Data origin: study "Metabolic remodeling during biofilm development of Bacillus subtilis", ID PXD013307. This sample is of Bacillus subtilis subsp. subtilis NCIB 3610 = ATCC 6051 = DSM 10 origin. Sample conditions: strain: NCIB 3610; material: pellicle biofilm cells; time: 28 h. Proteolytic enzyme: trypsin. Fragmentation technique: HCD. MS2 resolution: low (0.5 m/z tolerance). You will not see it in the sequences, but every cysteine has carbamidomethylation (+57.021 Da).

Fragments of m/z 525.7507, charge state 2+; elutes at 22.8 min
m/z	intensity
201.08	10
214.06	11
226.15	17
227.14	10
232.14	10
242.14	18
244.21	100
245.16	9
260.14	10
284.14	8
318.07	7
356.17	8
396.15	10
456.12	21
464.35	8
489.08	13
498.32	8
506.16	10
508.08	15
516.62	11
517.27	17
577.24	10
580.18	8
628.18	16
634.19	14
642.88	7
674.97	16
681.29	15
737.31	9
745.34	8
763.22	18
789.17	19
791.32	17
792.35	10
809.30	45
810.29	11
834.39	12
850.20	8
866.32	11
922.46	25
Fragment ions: 244.21 y2, 456.12 y4, 628.18 y6, 791.32 y7, 396.15 y7++, 922.46 y8, 260.14 b2, 226.15 y2-H2O, 242.14 b2-H2O, 506.16 b4-H2O, 577.24 b5-H2O, 789.17 b7-H2O, 232.14 a2, 516.62 p-H2O++, 792.35 y7 13C
Candidate: QMYTAPDPK
Estimated confidence: 0.99
Modifications: none; Chemical formula: C46H71N11O15S; Calculated monoisotopic mass: 1049.4852 Da; Error: +1.6 ppm; Matched intensity: 50%; Bond coverage: 5 of 8; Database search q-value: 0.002; Taxon: Bacillus subtilis; Residues the ladder does not order: T4-A5, P6-D7, P8-K9